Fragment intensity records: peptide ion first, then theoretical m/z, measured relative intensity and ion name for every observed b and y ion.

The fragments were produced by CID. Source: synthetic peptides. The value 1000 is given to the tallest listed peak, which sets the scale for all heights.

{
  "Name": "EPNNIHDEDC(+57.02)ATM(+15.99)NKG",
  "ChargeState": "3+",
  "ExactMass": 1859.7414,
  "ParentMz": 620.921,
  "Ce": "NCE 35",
  "ions": [[204.134,22,"y2+"],[227.103,6,"b2+"],[233.110,3,"y4++"],[283.634,129,"y5++"],[318.177,97,"y3+"],[319.152,89,"y6++"],[341.146,5,"b3+"],[353.169,28,"b6++"],[399.168,252,"y7++"],[455.188,14,"b4+"],[456.681,105,"y8++"],[465.213,295,"y4+"],[475.204,28,"b8++"],[521.202,22,"y9++"],[532.718,554,"b9++"],[566.260,1000,"y5+"],[568.273,91,"b5+"],[578.716,265,"y10++"],[612.733,176,"b10++"],[637.297,528,"y6+"],[647.245,861,"y11++"],[648.251,203,"b11++"],[703.787,299,"y12++"],[705.331,30,"b6+"],[760.809,146,"y13++"],[772.293,17,"b13++"],[797.328,173,"y7+"],[817.830,100,"y14++"],[820.358,82,"b7+"],[829.315,25,"b14++"],[912.355,55,"y8+"],[949.401,9,"b8+"],[1041.398,11,"y9+"],[1064.428,9,"b9+"],[1156.425,6,"y10+"],[1293.483,1,"y11+"]]
}

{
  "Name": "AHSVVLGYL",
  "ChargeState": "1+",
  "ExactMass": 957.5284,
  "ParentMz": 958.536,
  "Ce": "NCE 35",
  "ions": [[296.135,7,"b3+"],[352.187,10,"y3+"],[395.204,28,"b4+"],[465.271,4,"y4+"],[494.272,102,"b5+"],[564.339,23,"y5+"],[607.356,263,"b6+"],[663.408,6,"y6+"],[664.378,186,"b7+"],[750.440,22,"y7+"],[827.441,1000,"b8+"],[887.499,4,"y8+"]]
}

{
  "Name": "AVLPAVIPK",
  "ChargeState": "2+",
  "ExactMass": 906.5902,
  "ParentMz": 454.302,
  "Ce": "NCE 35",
  "ions": [[147.113,3,"y1+"],[171.113,228,"b2+"],[244.166,60,"y2+"],[264.181,1,"y5++"],[284.197,339,"b3+"],[312.708,126,"y6++"],[357.250,26,"y3+"],[369.250,886,"y7++"],[381.250,7,"b4+"],[418.784,7,"y8++"],[527.355,15,"y5+"],[551.355,27,"b6+"],[624.408,1000,"y6+"],[664.439,65,"b7+"],[737.492,437,"y7+"],[761.492,3,"b8+"],[836.560,1,"y8+"]]
}

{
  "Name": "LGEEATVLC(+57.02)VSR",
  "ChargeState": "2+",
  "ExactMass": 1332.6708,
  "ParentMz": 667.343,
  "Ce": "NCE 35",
  "ions": [[262.151,110,"y2+"],[300.155,56,"b3+"],[361.219,109,"y3+"],[367.205,2,"y6++"],[429.198,75,"b4+"],[453.247,1,"y8++"],[500.235,152,"b5+"],[517.769,10,"y9++"],[521.250,608,"y4+"],[582.290,36,"y10++"],[601.283,132,"b6+"],[634.334,1000,"y5+"],[700.351,225,"b7+"],[733.403,364,"y6+"],[813.435,225,"b8+"],[834.450,560,"y7+"],[905.487,234,"y8+"],[973.466,55,"b9+"],[1034.530,135,"y9+"],[1072.534,104,"b10+"],[1159.566,80,"b11+"],[1163.573,12,"y10+"],[1220.594,20,"y11+"]]
}

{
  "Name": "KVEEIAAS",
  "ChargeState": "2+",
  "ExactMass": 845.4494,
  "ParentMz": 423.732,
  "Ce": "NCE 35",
  "ions": [[177.087,102,"y2+"],[228.171,19,"b2+"],[248.124,103,"y3+"],[300.174,17,"b5++"],[335.692,83,"b6++"],[357.213,132,"b3+"],[361.208,53,"y4+"],[371.211,497,"b7++"],[486.256,71,"b4+"],[490.251,57,"y5+"],[599.340,292,"b5+"],[619.293,30,"y6+"],[670.377,390,"b6+"],[718.362,22,"y7+"],[741.414,1000,"b7+"]]
}

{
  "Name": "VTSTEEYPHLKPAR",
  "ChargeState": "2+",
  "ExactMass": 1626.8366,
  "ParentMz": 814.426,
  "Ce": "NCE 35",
  "ions": [[246.156,5,"y2+"],[288.155,7,"b3+"],[343.209,695,"y3+"],[389.203,38,"b4+"],[409.753,93,"y7++"],[471.304,724,"y4+"],[491.285,76,"y8++"],[518.246,32,"b5+"],[555.806,96,"y9++"],[584.388,344,"y5+"],[620.328,74,"y10++"],[643.325,17,"b11++"],[647.288,77,"b6+"],[670.852,258,"y11++"],[691.851,17,"b12++"],[714.367,918,"y12++"],[721.447,231,"y6+"],[727.370,4,"b13++"],[764.891,542,"y13++"],[818.500,827,"y7+"],[907.404,18,"b8+"],[981.563,1000,"y8+"],[1044.463,227,"b9+"],[1110.605,546,"y9+"],[1157.547,820,"b10+"],[1239.648,209,"y10+"],[1285.642,854,"b11+"],[1340.696,76,"y11+"],[1382.695,14,"b12+"],[1427.728,115,"y12+"],[1453.732,112,"b13+"],[1528.775,9,"y13+"]]
}

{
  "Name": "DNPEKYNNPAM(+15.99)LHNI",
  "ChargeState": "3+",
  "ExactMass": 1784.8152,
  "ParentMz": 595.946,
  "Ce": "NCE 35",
  "ions": [[230.077,88,"b2+"],[246.145,5,"y2+"],[322.165,3,"y5++"],[327.130,2,"b3+"],[357.684,2,"y6++"],[374.169,7,"b6++"],[383.204,16,"y3+"],[406.210,197,"y7++"],[431.190,8,"b7++"],[456.173,8,"b4+"],[463.232,30,"y8++"],[488.212,52,"b8++"],[496.288,34,"y4+"],[536.738,22,"b9++"],[572.257,36,"b10++"],[601.785,6,"y10++"],[643.323,116,"y5+"],[645.775,13,"b11++"],[665.832,19,"y11++"],[702.317,6,"b12++"],[714.360,36,"y6+"],[730.354,24,"y12++"],[747.331,13,"b6+"],[770.846,168,"b13++"],[778.880,1000,"y13++"],[811.413,127,"y7+"],[827.868,24,"b14++"],[861.374,17,"b7+"],[925.456,10,"y8+"],[975.417,48,"b8+"],[1039.499,1,"y9+"],[1143.506,1,"b10+"],[1202.562,1,"y10+"]]
}

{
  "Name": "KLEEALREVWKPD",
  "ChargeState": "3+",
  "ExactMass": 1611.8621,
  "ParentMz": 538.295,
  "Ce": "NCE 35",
  "ions": [[180.100,10,"y3++"],[186.118,3,"b3++"],[231.098,565,"y2+"],[242.186,30,"b2+"],[250.639,8,"b4++"],[273.140,1,"y4++"],[286.158,19,"b5++"],[359.193,48,"y3+"],[371.229,66,"b3+"],[387.195,3,"y6++"],[420.751,36,"b7++"],[465.246,16,"y7++"],[485.272,323,"b8++"],[500.271,89,"b4+"],[521.788,35,"y8++"],[534.806,6,"b9++"],[545.272,24,"y4+"],[557.306,207,"y9++"],[571.309,31,"b5+"],[621.828,198,"y10++"],[627.846,318,"b10++"],[644.340,15,"y5+"],[684.393,52,"b6+"],[686.349,483,"y11++"],[691.893,341,"b11++"],[740.420,244,"b12++"],[742.891,1000,"y12++"],[773.383,34,"y6+"],[840.494,7,"b7+"],[929.484,5,"y7+"],[969.536,13,"b8+"],[1042.568,4,"y8+"],[1068.605,38,"b9+"],[1113.605,1,"y9+"],[1242.648,3,"y10+"],[1254.684,156,"b10+"]]
}

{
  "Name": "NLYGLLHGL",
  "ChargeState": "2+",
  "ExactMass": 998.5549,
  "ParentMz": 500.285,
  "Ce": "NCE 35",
  "ions": [[189.123,18,"y2+"],[220.137,1,"y4++"],[228.134,268,"b2+"],[305.190,1,"y6++"],[326.182,77,"y3+"],[386.721,41,"y7++"],[391.198,263,"b3+"],[406.227,10,"b7++"],[434.737,18,"b8++"],[439.266,101,"y4+"],[443.263,33,"y8++"],[448.219,29,"b4+"],[552.350,35,"y5+"],[561.303,50,"b5+"],[609.372,461,"y6+"],[674.387,39,"b6+"],[772.435,1000,"y7+"],[811.446,42,"b7+"],[868.468,9,"b8+"],[885.519,3,"y8+"]]
}

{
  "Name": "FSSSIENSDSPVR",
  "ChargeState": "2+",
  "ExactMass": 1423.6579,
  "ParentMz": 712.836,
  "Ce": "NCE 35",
  "ions": [[235.108,37,"b2+"],[274.187,10,"y2+"],[322.140,8,"b3+"],[371.240,247,"y3+"],[409.172,25,"b4+"],[452.212,20,"y8++"],[458.272,347,"y4+"],[508.754,19,"y9++"],[522.256,106,"b5+"],[552.270,9,"y10++"],[573.299,188,"y5+"],[595.786,213,"y11++"],[639.302,68,"y12++"],[651.298,70,"b6+"],[660.331,232,"y6+"],[765.341,39,"b7+"],[774.374,479,"y7+"],[852.373,29,"b8+"],[903.417,1000,"y8+"],[967.400,181,"b9+"],[1016.501,161,"y9+"],[1054.432,90,"b10+"],[1103.533,130,"y10+"],[1151.485,1,"b11+"],[1190.565,130,"y11+"],[1250.554,63,"b12+"],[1277.597,21,"y12+"]]
}

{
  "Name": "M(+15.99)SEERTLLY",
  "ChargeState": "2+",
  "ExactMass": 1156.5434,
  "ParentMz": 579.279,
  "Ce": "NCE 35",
  "ions": [[182.081,148,"y1+"],[235.075,35,"b2+"],[295.165,319,"y2+"],[325.134,1,"b5++"],[333.203,3,"y5++"],[364.117,29,"b3+"],[375.658,11,"b6++"],[408.249,12,"y3+"],[432.200,187,"b7++"],[488.742,1000,"b8++"],[493.160,18,"b4+"],[509.297,18,"y4+"],[649.261,30,"b5+"],[665.398,31,"y5+"],[750.309,35,"b6+"],[794.441,72,"y6+"],[863.393,579,"b7+"],[923.483,44,"y7+"],[976.477,324,"b8+"],[1010.515,8,"y8+"]]
}